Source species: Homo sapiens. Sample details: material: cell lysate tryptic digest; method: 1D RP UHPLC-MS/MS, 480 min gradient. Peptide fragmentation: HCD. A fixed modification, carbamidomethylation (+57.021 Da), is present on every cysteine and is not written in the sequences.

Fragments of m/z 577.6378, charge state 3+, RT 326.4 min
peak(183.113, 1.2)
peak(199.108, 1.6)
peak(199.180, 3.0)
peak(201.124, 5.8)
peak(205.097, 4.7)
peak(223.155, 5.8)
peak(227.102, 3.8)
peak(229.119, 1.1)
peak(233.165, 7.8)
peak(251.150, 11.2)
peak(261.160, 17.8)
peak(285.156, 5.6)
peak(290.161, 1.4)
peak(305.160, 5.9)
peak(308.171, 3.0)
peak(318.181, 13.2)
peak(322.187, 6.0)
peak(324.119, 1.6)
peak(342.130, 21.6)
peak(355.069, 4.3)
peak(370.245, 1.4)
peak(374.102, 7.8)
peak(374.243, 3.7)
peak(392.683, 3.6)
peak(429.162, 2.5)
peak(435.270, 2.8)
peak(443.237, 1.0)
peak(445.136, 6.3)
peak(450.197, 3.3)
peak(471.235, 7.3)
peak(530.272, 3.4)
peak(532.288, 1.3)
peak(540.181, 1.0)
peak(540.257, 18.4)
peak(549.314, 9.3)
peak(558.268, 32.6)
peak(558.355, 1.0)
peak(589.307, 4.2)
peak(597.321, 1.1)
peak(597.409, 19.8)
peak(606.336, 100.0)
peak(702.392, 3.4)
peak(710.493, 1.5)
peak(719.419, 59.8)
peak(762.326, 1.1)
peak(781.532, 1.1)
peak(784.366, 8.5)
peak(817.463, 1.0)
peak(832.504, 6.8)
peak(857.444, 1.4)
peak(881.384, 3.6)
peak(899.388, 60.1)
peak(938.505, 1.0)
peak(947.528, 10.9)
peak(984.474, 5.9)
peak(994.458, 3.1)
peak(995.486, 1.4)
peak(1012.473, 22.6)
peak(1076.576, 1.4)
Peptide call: HLGYSPEDIIGNIFR (prob. 99%)
Elemental formula: C79H119N21O23
Calculated monoisotopic mass: 1729.8788 Da
Backbone bonds with an ion: 12 of 14
Protein's organism: Homo sapiens
Order not shown by the fragments: H1-L2, F14-R15
Fragment ions:
199.108: internal-PE-CO
201.124: internal-DI-CO
223.155: a2+
227.102: internal-PE
229.119: internal-DI
233.165: internal-IF-CO
251.150: b2+
261.160: internal-IF
285.156: internal-IGN
290.161: b3-H2O+
305.160: y2-NH3+
308.171: b3+
322.187: y2+
324.119: internal-PED-H2O
342.130: internal-PED
392.683: b7++
429.162: internal-SPED
435.270: y3+
443.237: a4+
450.197: b8++
471.235: b4+
530.272: y9-NH3++
532.288: y4-NH3+
540.257: b5-H2O+
549.314: y4+
558.268: b5+
589.307: y5-NH3+
606.336: y5+
702.392: y6-NH3+
719.419: y6+
784.366: b7+
832.504: y7+
881.384: b8-H2O+
899.388: b8+
947.528: y8+
984.474: a9+
994.458: b9-H2O+
1012.473: b9+
1076.576: y9+